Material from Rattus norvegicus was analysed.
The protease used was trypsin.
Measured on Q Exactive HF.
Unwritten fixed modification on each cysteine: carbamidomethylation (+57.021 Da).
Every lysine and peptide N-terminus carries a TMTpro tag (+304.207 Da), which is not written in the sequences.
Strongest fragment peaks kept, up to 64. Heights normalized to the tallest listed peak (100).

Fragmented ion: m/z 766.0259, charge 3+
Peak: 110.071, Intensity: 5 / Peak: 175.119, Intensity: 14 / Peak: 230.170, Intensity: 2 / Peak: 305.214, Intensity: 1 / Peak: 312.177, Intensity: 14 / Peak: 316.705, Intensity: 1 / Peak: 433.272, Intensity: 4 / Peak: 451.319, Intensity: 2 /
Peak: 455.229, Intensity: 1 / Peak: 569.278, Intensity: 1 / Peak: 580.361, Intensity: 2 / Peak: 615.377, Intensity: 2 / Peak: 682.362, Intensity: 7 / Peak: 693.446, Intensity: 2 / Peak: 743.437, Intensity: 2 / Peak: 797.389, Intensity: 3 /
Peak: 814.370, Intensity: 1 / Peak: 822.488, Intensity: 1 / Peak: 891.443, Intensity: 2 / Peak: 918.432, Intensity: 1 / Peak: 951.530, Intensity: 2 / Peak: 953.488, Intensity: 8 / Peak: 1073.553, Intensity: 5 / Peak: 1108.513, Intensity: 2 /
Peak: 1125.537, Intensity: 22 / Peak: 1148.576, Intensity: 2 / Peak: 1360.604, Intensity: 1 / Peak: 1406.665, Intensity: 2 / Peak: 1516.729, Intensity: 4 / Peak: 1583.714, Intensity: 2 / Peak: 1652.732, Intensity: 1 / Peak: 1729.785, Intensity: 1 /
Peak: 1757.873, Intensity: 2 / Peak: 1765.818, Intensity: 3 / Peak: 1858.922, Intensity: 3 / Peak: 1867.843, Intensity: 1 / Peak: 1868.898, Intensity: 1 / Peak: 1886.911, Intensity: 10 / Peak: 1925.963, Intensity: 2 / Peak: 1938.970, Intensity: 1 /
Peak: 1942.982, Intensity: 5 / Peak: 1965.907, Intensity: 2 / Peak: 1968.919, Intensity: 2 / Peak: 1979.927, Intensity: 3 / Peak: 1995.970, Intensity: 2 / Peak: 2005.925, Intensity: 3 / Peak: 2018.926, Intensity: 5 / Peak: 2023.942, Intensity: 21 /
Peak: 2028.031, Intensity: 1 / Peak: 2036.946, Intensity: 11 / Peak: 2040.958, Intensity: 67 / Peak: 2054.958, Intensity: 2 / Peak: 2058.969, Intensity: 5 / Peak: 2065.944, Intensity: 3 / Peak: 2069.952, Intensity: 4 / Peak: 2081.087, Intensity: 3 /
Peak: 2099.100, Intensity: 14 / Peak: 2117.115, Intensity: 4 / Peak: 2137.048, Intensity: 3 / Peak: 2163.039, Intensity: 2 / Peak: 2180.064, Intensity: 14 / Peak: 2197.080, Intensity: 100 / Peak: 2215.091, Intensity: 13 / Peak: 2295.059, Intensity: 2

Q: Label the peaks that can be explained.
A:
- 175.119: y1+
- 312.177: y2+
- 569.278: y4+
- 682.362: y5+
- 797.389: y6+
- 953.488: y7+
- 1125.537: y9+
- 1583.714: y13+
- 433.272: b1+
- 1108.513: y9-NH3+
- 1652.732: y14-H3PO4+
- 1765.818: y15-H3PO4+
- 615.377: b3-H3PO4+
- 743.437: b4-H3PO4+
- 1073.553: b7-H3PO4+
- 1516.729: b11-H3PO4+
- 1757.873: b13-H3PO4+
- 1886.911: b14-H3PO4+
- 110.071: immonium H
- 305.214: tag ion

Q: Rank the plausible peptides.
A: QLS(+79.97)QQSDGDRDLQEHR
Confidence in the match: 0.90
Other candidates: QLSQQS(+79.97)DGDRDLQEHR (0.05)

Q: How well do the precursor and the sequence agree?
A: m/z calculated: 766.0261. Resulting error: -0.3 ppm.

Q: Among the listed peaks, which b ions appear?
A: b1.